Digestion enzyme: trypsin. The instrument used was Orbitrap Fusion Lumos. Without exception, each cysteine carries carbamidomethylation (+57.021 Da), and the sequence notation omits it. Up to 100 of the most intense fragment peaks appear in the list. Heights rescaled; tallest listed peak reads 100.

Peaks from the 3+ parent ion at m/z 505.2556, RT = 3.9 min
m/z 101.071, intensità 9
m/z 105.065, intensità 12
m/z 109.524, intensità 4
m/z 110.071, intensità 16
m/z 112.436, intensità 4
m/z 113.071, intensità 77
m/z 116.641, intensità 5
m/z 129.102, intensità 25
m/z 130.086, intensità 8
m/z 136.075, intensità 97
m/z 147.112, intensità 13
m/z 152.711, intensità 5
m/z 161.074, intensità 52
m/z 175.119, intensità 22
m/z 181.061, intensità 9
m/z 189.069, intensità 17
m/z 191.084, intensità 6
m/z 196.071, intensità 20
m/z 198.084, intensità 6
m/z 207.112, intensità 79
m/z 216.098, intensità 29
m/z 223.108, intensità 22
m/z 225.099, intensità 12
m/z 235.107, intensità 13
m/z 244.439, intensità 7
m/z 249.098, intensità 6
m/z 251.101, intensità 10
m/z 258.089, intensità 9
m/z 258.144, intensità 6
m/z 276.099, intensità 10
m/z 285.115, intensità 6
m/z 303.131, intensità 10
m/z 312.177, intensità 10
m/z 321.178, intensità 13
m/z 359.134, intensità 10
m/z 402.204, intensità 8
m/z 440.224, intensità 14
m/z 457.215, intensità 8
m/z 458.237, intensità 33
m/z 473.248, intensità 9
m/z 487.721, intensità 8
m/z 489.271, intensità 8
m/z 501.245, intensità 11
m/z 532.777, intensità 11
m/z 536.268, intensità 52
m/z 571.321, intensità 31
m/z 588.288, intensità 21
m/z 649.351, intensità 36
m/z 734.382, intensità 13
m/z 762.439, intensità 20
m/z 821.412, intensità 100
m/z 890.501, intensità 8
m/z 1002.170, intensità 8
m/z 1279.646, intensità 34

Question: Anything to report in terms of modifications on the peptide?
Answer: Nope.

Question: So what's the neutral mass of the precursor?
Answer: A neutral mass of 1512.745 Da follows from (m/z − 1.00728) × 3.

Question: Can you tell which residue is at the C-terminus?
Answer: Arginine (R)

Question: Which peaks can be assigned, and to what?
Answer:
101.07 immonium Q
110.07 immonium H
136.08 immonium Y
175.12 y1
207.11 a2
235.11 b2
303.13 int SQS
312.18 y2
489.27 y8++
532.78 y9++
536.27 y4
649.35 y5
762.44 y6
890.50 y7
1279.65 y11

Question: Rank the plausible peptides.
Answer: AYSQSSQLISHHR - 0.99

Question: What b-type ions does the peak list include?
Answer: b2.

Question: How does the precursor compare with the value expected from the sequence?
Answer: m/z (calc) = 505.2551; error = +1.1 ppm.